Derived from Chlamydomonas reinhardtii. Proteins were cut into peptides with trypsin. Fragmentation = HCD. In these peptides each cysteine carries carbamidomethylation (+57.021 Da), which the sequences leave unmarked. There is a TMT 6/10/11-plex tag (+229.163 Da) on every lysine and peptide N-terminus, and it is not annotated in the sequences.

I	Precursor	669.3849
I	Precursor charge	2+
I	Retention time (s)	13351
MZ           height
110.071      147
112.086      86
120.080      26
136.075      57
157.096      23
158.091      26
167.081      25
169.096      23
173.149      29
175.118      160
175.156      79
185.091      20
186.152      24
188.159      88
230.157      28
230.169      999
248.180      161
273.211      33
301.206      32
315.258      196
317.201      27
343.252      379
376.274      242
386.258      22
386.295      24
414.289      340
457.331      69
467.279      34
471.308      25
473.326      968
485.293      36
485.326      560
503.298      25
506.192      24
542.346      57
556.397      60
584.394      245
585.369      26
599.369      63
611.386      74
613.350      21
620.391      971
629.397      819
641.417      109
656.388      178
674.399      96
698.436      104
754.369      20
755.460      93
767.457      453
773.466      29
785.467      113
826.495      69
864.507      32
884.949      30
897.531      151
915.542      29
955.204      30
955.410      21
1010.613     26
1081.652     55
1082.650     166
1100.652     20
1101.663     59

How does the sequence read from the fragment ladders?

Since the precursor at m/z 669.3849 has charge 2+, its neutral mass is 1336.755 Da.

Beginning at water plus a proton (19.018), read the y ions from the C-terminus:
y1 376.274: +357.256 = K(+229.16)
y2 473.326: +97.052 = P
y ion 754.369: +281.043 = a gap that this step does not resolve
Last y -> MH+ (whole peptide): 583.39 = a gap that this step does not resolve

Beginning at a proton (1.007), read the b ions from the N-terminus:
b1 343.252: +342.245 = L/I with the terminal +229.16
b2 414.289: +71.037 = A
b3 485.326: +71.037 = A
b4 584.394: +99.068 = V
b5 641.417: +57.023 = G
b6 698.436: +57.019 = G
From: last b ion; to: whole peptide (MH+ - H2O); difference: 621.32 = a gap that this step does not resolve

The complement of y 473.326 lies 167.01 from b 698.436: S(+79.97)

The match is the peptide LAAVGGS[Phospho]PK. Its calculated mass is 1336.752 Da. The ladders do not distinguish L from I.

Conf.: confident
Peak assignments: VG internal (157.10); intact tag (230.17); a_1 (315.26); b_1 (343.25); y_1 (376.27); a_2 (386.30); b_2 (414.29); a_3 (457.33); y_2 (473.33); b_3 (485.33); y_3-H3PO4 (542.35); a_4 (556.40); b_4 (584.39); y_4-H3PO4 (599.37); precursor-H3PO4^2 (620.39); b_5 (641.42); y_5-H3PO4 (656.39); b_6 (698.44); y_5 (754.37); y_6-H3PO4 (755.46); b_7-H3PO4 (767.46); y_7-H3PO4 (826.50); b_8-H3PO4 (864.51); y_8-H3PO4 (897.53)